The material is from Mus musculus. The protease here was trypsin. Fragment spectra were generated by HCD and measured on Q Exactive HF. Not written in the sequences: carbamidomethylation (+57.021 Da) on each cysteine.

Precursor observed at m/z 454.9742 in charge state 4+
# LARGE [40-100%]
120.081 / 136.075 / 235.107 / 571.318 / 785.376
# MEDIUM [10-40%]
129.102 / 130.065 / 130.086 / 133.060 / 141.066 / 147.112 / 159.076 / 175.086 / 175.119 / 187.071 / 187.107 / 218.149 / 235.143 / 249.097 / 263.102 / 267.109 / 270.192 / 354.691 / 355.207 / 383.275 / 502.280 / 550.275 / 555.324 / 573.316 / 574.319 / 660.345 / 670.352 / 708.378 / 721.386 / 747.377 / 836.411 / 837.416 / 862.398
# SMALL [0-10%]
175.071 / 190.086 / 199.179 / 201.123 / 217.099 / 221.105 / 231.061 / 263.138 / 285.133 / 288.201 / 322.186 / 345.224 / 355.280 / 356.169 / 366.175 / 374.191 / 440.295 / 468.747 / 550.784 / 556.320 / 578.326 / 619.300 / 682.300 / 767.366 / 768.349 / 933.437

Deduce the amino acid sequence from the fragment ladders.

From precursor m/z 454.9742 and charge 4+, the neutral mass comes to 1815.868 Da.

For the y series, read from the C-terminus and start from water plus a proton (19.018):
y1 147.112: +128.094 = K
y2 218.149: +71.037 = A
y3 355.207: +137.058 = H
y4 502.280: +147.073 = F
y5 573.316: +71.036 = A
y6 660.345: +87.029 = S
y7 747.377: +87.032 = S
y8 862.398: +115.021 = D
y9 933.437: +71.039 = A
MH+ exceeds the last y ion by 883.44, corresponding to residues left unassigned

Here is the b series, read from the N-terminus and starting from a proton (1.007):
b2 270.192: +269.185 = perhaps L/I + R (order unknown)
b3 383.275: +113.083 = L/I
b4 440.295: +57.020 = G
b5 555.324: +115.029 = D
b6 670.352: +115.028 = D
b7 785.376: +115.024 = D

Given the precursor mass, the b ion at 785.376 and the y ion at 933.437 break bonds that are 99.07 apart: V

These steps get as far as {269.185}LGDDDVADSSAFHAK, leaving the gaps open. Any L could be I.

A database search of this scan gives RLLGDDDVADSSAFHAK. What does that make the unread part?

269.185 = RL (calculated 269.185)
The whole peptide comes to 1815.875 Da, against 1815.868 measured.

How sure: 0.99
Ion assignments: y1 (147.112); y2 (218.149); y3 (355.207); y4 (502.280); y5 (573.316); y6 (660.345); y7 (747.377); y7^2 (374.191); y8 (862.398); y9 (933.437); b2 (270.192); b3 (383.275); b4 (440.295); b5 (555.324); b6 (670.352); b7 (785.376); y1-18 (129.102); y1-17 (130.086); y2-17 (201.123); b7-18 (767.366); b7-17 (768.349); a3 (355.280); internal AFH (356.169); F immonium (120.081)